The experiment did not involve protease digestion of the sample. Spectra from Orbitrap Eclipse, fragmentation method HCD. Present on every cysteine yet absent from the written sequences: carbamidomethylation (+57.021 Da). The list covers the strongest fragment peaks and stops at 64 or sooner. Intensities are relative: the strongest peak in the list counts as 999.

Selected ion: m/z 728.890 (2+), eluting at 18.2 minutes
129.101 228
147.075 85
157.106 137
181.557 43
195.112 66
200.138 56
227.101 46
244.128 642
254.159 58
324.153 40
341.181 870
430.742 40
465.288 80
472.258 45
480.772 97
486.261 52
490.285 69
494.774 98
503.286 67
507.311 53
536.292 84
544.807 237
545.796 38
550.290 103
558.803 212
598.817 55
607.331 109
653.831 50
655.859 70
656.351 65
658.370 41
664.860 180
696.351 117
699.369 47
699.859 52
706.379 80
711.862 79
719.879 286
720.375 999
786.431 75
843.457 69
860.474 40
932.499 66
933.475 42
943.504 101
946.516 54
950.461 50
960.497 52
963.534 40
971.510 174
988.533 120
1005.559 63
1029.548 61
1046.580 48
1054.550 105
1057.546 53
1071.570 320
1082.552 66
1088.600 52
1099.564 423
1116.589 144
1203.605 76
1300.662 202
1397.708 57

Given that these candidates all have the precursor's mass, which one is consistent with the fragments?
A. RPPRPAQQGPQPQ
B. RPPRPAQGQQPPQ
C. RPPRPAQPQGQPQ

Answer: B
b and y ions matched: 11 for A, 16 for B and 9 for C.

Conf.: near certain
Peaks accounted for: prec-NH3++ at 720.375, y3 at 341.181, y2 at 244.128, b10-NH3 at 1099.564, prec-H2O++ at 719.879, b10++ at 558.803, y12 at 1300.662, b9-NH3 at 971.510, b10 at 1116.589, b9 at 988.533, b11++ at 607.331, b10-NH3++ at 550.290, b9++ at 494.774, y1 at 147.075, y11 at 1203.605, b7-NH3 at 786.431, b12++ at 655.859, b8-NH3 at 843.457, b4-NH3 at 490.285, internal PP at 195.112, b2 at 254.159, b11-NH3++ at 598.817, b4 at 507.311, b9-NH3++ at 486.261, a10 at 1088.600, y9 at 950.461, y2-NH3 at 227.101, b6-NH3 at 658.370, b8 at 860.474, b8++ at 430.742, y3-NH3 at 324.153